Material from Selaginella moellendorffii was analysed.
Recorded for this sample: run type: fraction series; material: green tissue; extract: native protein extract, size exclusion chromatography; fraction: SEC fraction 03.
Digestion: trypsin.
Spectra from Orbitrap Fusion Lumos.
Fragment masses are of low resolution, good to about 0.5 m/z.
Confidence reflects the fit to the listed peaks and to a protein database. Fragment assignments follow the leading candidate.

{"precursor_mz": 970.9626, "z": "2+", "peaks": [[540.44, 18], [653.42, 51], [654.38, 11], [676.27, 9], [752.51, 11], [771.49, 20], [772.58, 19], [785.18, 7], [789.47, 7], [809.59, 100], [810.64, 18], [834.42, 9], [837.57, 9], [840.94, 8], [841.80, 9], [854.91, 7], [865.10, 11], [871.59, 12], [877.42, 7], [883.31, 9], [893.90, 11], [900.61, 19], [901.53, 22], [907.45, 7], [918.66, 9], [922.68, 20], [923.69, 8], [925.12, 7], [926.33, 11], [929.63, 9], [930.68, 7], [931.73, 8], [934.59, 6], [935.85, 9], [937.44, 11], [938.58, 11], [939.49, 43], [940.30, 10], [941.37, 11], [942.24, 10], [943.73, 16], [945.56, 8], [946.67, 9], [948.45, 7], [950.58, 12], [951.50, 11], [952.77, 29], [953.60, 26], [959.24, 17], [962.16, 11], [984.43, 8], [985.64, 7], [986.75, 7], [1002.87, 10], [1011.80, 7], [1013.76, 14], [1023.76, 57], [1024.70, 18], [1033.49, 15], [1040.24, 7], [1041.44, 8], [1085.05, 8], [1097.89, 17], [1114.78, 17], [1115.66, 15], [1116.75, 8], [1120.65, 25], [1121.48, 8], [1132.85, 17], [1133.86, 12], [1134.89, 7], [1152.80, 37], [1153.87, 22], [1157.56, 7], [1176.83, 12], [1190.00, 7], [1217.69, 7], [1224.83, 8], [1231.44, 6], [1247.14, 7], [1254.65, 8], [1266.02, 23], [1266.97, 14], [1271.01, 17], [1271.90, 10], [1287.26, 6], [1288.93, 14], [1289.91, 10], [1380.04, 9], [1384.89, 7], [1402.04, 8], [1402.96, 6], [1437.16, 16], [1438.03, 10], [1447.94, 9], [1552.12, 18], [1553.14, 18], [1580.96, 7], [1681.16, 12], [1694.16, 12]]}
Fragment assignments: 540.44 -> y4, 653.42 -> y5 +L, 752.51 -> y6 +V, 809.59 -> y7 +G, 922.68 -> y8 +I, 1023.76 -> y9 +T, 1152.80 -> y10 +E, 1380.04 -> y12 +NL, 789.47 -> b7, 918.66 -> b8 +E, 1132.85 -> b10 +TI, 1288.93 -> b12 +GV, 1402.04 -> b13 +L, 771.49 -> b7-H2O, 900.61 -> b8-H2O, 901.53 -> b8-NH3, 1114.78 -> b10-H2O, 1384.89 -> b13-NH3, 962.16 -> precursor-H2O(2+), 654.38 -> y5 13C, 810.64 -> y7 13C, 923.69 -> y8 13C, 1024.70 -> y9 13C, 1133.86 -> b10 13C, 1153.87 -> y10 13C, 1289.91 -> b12 13C, 1402.96 -> b13 13C
Matches:
1. M[+15.9949]LEDGNLETIGVLDYDK: 99%
Mods: oxidation on M1; Calculated monoisotopic mass: 1939.9085 Da; Explained intensity: 41%; Cleavages seen: 8 of 16; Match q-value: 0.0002